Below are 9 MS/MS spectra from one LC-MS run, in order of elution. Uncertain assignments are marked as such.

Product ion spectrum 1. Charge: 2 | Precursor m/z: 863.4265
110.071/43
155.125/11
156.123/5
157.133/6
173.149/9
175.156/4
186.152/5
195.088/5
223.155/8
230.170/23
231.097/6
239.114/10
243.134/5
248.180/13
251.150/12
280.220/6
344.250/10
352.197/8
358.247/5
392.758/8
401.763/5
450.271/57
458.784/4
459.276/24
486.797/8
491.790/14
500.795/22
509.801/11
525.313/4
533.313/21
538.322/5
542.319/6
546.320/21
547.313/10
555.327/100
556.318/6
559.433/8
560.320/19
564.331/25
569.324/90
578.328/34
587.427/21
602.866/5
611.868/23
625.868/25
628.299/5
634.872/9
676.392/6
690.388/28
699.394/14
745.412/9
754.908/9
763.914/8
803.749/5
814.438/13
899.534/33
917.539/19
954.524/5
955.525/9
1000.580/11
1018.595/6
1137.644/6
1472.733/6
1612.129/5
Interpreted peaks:
587.427	b1 +(+229.16)-K(+229.16)
917.539	b4 +QSD
1018.595	b5 +T
509.801	b5^2+
578.328	b6^2+ +H
634.872	b7^2+ +L
699.394	b8^2+ +E
763.914	b9^2+ +E
231.097	y2-H3PO4
899.534	b4-H2O
1000.580	b5-H2O
500.795	b5-H2O^2+
1137.644	b6-H2O
569.324	b6-H2O^2+
625.868	b7-H2O^2+
690.388	b8-H2O^2+
754.908	b9-H2O^2+
559.433	a1
814.438	precursor-H3PO4^2+
223.155	int. HL-CO
239.114	int. TH
243.134	int. LE
251.150	int. HL
352.197	int. THL
110.071	imm H
230.170	whole tag
ID: (+229.16)-K(+229.16)QSDTHLEET(+79.97)
Assignment confidence: possible, 50%
Next best: (+229.16)-K(+229.16)QSDT(+79.97)HLEET (possible, 50%)
Localization is not certain.
Precursor neutral mass: 1724.838 Da

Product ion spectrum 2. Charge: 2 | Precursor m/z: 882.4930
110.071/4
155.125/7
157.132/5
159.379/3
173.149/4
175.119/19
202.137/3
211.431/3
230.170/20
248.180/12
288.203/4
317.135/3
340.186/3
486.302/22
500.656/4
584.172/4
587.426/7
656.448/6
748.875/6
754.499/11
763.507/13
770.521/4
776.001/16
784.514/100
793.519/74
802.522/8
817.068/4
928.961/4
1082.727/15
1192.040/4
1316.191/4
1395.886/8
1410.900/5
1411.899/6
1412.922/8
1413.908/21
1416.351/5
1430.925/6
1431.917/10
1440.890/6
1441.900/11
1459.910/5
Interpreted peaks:
175.119	y1 +R
288.203	y2 +L
486.302	y4 +PT
587.426	b1 +(+229.16)-K(+229.16)
656.448	b2-H3PO4
230.170	whole tag
ID: (+229.16)-K(+229.16)S(+79.97)K(+229.16)S(+79.97)PTLR
Assignment confidence: probable, 90%
Mods: a TMT 6/10/11-plex tag on the N-terminus, a TMT 6/10/11-plex tag on K1, phosphorylation on S2, a TMT 6/10/11-plex tag on K3 and phosphorylation on S4; Precursor neutral mass: 1762.971 Da; Order not fixed by the main ion series: S2-S4, P5-T6

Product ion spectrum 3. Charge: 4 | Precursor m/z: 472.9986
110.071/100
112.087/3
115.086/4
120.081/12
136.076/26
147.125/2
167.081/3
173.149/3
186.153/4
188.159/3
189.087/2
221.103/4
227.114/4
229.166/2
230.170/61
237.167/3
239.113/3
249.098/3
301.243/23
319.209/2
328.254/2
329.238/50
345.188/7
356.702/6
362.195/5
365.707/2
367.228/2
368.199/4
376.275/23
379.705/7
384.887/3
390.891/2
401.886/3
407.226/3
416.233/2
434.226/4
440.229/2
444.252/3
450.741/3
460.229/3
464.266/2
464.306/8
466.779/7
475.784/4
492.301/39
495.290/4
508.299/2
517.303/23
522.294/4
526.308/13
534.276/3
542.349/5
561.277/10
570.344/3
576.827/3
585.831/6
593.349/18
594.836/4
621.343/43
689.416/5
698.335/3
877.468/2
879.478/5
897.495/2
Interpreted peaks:
376.275	y1 +K(+229.16)
237.167	y2^2+ +P
329.238	b1 +(+229.16)-V
492.301	b2 +Y
621.343	b3 +E
379.705	b4^2+ +H
368.199	b7^3+ +TSR
542.349	y3-H3PO4
689.416	y4-H3PO4
466.779	y6-H3PO4^2+
517.303	y7-H3PO4^2+
585.831	y8-H3PO4^2+
301.243	a1
464.306	a2
593.349	a3
189.087	int. TS
221.103	int. HT-H2O
239.113	int. HT
345.188	int. TSR
110.071	imm H
112.087	imm R-NH3
120.081	imm F
136.076	imm Y
230.170	whole tag
ID: (+229.16)-VYEHTSRFS(+79.97)PK(+229.16)
Assignment confidence: probable, 90%
Mods: a TMT 6/10/11-plex tag on the N-terminus, phosphorylation on S9 and a TMT 6/10/11-plex tag on K11; Precursor neutral mass: 1887.965 Da; Order not fixed by the main ion series: T5-R7, F8-S9

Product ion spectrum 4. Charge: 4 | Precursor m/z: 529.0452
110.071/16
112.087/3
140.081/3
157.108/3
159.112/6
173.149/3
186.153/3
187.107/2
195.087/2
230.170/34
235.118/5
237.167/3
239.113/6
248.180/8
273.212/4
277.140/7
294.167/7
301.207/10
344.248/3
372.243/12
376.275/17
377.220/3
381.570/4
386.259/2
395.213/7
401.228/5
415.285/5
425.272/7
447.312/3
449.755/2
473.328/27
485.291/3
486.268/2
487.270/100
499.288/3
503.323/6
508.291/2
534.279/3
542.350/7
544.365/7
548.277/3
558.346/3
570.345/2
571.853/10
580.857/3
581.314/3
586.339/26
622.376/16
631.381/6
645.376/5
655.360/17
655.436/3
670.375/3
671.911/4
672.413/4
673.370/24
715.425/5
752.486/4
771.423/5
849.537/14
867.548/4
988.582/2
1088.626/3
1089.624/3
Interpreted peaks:
376.275	y1 +K(+229.16)
473.328	y2 +P
237.167	y2^2+
581.314	y13^3+
301.207	b1 +(+229.16)-A
372.243	b2 +A
487.270	b3 +D
586.339	b4 +V
673.370	b5 +S
542.350	y3-H3PO4
655.436	y4-H3PO4
752.486	y5-H3PO4
849.537	y6-H3PO4
425.272	y6-H3PO4^2+
503.323	y7-H3PO4^2+
571.853	y8-H3PO4^2+
622.376	y9-H3PO4^2+
671.911	y10-H3PO4^2+
715.425	y11-H3PO4^2+
655.360	b5-H2O
273.212	a1
344.248	a2
558.346	a4
645.376	a5
159.112	int. VS-CO
187.107	int. VS
239.113	int. TH
294.167	int. HR
395.213	int. THR
110.071	imm H
112.087	imm R-NH3
230.170	whole tag
672.413	y10-H3PO4^2+ M+1
ID: (+229.16)-AADVSVTHRPPLS(+79.97)PK(+229.16)
Assignment confidence: confident, 99%
Mods: a TMT 6/10/11-plex tag on the N-terminus, phosphorylation on S13 and a TMT 6/10/11-plex tag on K15; Precursor neutral mass: 2112.152 Da; Order not fixed by the main ion series: V6-S13

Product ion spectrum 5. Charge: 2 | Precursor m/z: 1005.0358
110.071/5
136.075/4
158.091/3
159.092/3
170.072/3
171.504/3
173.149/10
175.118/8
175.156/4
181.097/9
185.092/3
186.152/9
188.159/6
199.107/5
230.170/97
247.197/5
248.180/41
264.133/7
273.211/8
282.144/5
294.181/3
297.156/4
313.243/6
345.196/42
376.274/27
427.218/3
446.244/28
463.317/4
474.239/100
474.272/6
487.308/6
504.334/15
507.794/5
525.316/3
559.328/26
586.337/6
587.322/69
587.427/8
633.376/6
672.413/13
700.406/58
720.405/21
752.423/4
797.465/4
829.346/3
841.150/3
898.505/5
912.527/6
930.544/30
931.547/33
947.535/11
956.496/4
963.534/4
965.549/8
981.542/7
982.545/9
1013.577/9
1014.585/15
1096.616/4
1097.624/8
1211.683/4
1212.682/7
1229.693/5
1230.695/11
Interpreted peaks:
376.274	y1 +K(+229.16)
504.334	y2 +Q
633.376	y3 +E
720.405	y4 +S
930.544	y6 +PI
345.196	b1 +(+229.16)-D
474.239	b2 +E
587.322	b3 +I
700.406	b4 +L
797.465	b5 +P
898.505	b6 +T
487.308	y2-NH3
912.527	y6-H2O
1013.577	y7-H3PO4
1211.683	y9-H3PO4
981.542	b7-H3PO4
446.244	a2
559.328	a3
672.413	a4
181.097	int. PT-H2O
199.107	int. PT
427.218	int. PISE
230.170	whole tag
931.547	y6 M+1
ID: (+229.16)-DEILPTT(+79.97)PISEQK(+229.16)
Assignment confidence: confident, 99%
Mods: a TMT 6/10/11-plex tag on the N-terminus, phosphorylation on T7 and a TMT 6/10/11-plex tag on K13; Precursor neutral mass: 2008.057 Da; Order not fixed by the main ion series: P8-I9

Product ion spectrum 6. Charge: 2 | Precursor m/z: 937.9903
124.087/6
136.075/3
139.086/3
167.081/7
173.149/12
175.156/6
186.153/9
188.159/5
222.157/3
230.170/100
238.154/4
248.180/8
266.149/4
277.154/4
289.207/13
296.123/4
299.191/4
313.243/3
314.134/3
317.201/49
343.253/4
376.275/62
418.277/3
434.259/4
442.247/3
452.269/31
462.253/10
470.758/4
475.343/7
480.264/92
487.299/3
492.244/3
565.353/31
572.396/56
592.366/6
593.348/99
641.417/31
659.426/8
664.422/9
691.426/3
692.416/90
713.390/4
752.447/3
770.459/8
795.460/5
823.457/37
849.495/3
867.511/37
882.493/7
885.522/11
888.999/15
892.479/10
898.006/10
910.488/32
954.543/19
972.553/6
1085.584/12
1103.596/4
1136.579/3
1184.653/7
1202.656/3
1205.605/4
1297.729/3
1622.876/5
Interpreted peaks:
376.275	y1 +K(+229.16)
475.343	y2 +V
572.396	y3 +P
317.201	b1 +(+229.16)-S
480.264	b2 +Y
593.348	b3 +I
692.416	b4 +V
823.457	b5 +M
910.488	b6 +S
1136.579	b8 +PE
641.417	y4-H3PO4
770.459	y5-H3PO4
867.511	y6-H3PO4
434.259	y6-H3PO4^2+
954.543	y7-H3PO4
1085.584	y8-H3PO4
1184.653	y9-H3PO4
1297.729	y10-H3PO4
462.253	b2-H2O
892.479	b6-H2O
1205.605	b9-H3PO4
289.207	a1
452.269	a2
565.353	a3
664.422	a4
795.460	a5
882.493	a6
888.999	precursor-H3PO4^2+
277.154	int. YI
296.123	int. SPE-H2O
314.134	int. SPE
136.075	imm Y
230.170	whole tag
ID: (+229.16)-SYIVMSPES(+79.97)PVK(+229.16)
Assignment confidence: confident, 99%
Mods: a TMT 6/10/11-plex tag on the N-terminus, phosphorylation on S9 and a TMT 6/10/11-plex tag on K12; Precursor neutral mass: 1873.966 Da; Order not fixed by the main ion series: P7-E8

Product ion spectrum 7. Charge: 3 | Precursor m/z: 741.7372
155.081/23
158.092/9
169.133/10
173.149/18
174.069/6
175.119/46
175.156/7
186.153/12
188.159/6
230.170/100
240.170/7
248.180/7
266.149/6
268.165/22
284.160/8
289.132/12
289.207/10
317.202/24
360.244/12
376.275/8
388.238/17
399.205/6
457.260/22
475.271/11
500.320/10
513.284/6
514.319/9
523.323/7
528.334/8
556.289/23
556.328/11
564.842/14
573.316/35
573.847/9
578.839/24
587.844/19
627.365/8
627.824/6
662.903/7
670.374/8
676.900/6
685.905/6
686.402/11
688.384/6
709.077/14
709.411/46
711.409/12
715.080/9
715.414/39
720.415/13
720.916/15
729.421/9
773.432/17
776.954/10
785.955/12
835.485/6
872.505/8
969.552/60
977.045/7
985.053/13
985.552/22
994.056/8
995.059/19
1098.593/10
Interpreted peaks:
175.119	y1 +R
573.316	y5
686.402	y6 +L
773.432	y7 +S
872.505	y8 +V
969.552	y9 +P
1098.593	y10 +E
317.202	b1 +(+229.16)-S
388.238	b2 +A
627.824	b7^2+
158.092	y1-NH3
289.132	y2-NH3
556.289	y5-NH3
457.260	b3-H3PO4
556.328	b4-H3PO4
670.374	b5-H3PO4
514.319	b6-H3PO4^2+
578.839	b7-H3PO4^2+
627.365	b8-H3PO4^2+
676.900	b9-H3PO4^2+
720.415	b10-H3PO4^2+
776.954	b11-H3PO4^2+
289.207	a1
360.244	a2
709.077	precursor-H3PO4^3+
155.081	int. PG
266.149	int. PVS-H2O
268.165	int. LPG
284.160	int. PVS
399.205	int. PGIM
230.170	whole tag
720.916	b10-H3PO4^2+ M+1
ID: (+229.16)-SAS(+79.97)VNK(+229.16)EPVSLPGIMR
Assignment confidence: confident, 99%
Mods: a TMT 6/10/11-plex tag on the N-terminus, phosphorylation on S3 and a TMT 6/10/11-plex tag on K6; Precursor neutral mass: 2222.190 Da; Order not fixed by the main ion series: S3-K6, P12-M15

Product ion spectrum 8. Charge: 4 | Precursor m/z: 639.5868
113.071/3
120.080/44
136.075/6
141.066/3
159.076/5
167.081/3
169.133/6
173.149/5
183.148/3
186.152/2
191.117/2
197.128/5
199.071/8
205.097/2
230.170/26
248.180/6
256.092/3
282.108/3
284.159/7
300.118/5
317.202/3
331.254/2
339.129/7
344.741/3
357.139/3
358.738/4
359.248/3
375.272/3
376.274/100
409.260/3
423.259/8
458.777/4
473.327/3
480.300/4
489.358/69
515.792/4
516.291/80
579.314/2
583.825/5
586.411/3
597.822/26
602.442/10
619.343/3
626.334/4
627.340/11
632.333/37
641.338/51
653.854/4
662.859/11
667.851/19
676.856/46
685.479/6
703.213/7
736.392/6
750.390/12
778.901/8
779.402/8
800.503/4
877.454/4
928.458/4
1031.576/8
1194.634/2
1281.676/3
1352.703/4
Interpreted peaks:
376.274	y1 +K(+229.16)
489.358	y2 +I
602.442	y3 +L
358.738	b2^2+ +(+229.16)-K(+229.16)E
423.259	b3^2+ +E
458.777	b4^2+ +A
1031.576	b5 +D
516.291	b5^2+
1194.634	b6 +Y
597.822	b6^2+
1281.676	b7 +S
641.338	b7^2+
1352.703	b8 +A
676.856	b8^2+
750.390	b9^2+ +F
778.901	b10^2+ +G
359.248	y1-NH3
685.479	y4-H3PO4
800.503	y5-H3PO4
632.333	b7-H2O^2+
667.851	b8-H2O^2+
928.458	b13-H3PO4^2+
141.066	int. SA-H2O
159.076	int. SA
205.097	int. FG
120.080	imm F
136.075	imm Y
230.170	whole tag
779.402	b10^2+ M+1
ID: (+229.16)-K(+229.16)EEADYSAFGTDT(+79.97)LIK(+229.16)
Assignment confidence: probable, 90%
Next best: (+229.16)-K(+229.16)EEADYSAFGT(+79.97)DTLIK(+229.16) (unlikely, 10%)
Localization is not certain.
Mods: a TMT 6/10/11-plex tag on the N-terminus, a TMT 6/10/11-plex tag on K1, phosphorylation on T13 and a TMT 6/10/11-plex tag on K16; Precursor neutral mass: 2554.318 Da; Order not fixed by the main ion series: K1-E2, T11-T13

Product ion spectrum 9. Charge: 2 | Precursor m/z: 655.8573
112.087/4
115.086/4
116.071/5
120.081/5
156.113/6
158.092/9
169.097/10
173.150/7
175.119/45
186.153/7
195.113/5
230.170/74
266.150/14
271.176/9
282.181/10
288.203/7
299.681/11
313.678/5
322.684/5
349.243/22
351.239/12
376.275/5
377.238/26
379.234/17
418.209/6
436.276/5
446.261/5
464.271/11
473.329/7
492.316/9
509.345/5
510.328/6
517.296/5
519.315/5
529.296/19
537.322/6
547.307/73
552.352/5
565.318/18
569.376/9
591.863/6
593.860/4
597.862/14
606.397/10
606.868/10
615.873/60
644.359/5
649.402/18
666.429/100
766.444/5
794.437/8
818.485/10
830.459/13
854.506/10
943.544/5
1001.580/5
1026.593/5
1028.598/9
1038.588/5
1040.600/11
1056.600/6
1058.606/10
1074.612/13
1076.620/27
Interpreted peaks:
175.119	y1 +R
288.203	y2 +L
569.376	y5 +PAI
666.429	y6 +P
377.238	b1 +(+229.16)-F
464.271	b2 +S
158.092	y1-NH3
271.176	y2-NH3
552.352	y5-NH3
649.402	y6-NH3
446.261	b2-H2O
547.307	b3-H3PO4
644.359	b4-H3PO4
349.243	a1
436.276	a2
606.868	precursor-H3PO4^2+
169.097	int. PA
195.113	int. PP
266.150	int. PPA
282.181	int. PAI
379.234	int. PPAI
492.316	int. PPAIL
112.087	imm R-NH3
120.081	imm F
230.170	whole tag
ID: (+229.16)-FST(+79.97)PPAILR
Assignment confidence: probable, 95%
Mods: a TMT 6/10/11-plex tag on the N-terminus and phosphorylation on T3; Precursor neutral mass: 1309.700 Da; Order not fixed by the main ion series: P5-I7

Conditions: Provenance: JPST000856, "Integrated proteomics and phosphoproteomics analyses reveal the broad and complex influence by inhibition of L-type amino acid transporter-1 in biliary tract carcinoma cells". Sample origin: Homo sapiens. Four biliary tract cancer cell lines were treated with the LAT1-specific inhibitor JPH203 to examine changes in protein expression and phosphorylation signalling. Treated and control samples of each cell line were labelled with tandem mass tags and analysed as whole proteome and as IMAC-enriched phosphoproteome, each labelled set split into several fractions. The sample: strain: HuCCT1; material: biliary tract cancer cells; extract: IMAC phosphopeptide enrichment. The protease here was trypsin. The data come from Q Exactive.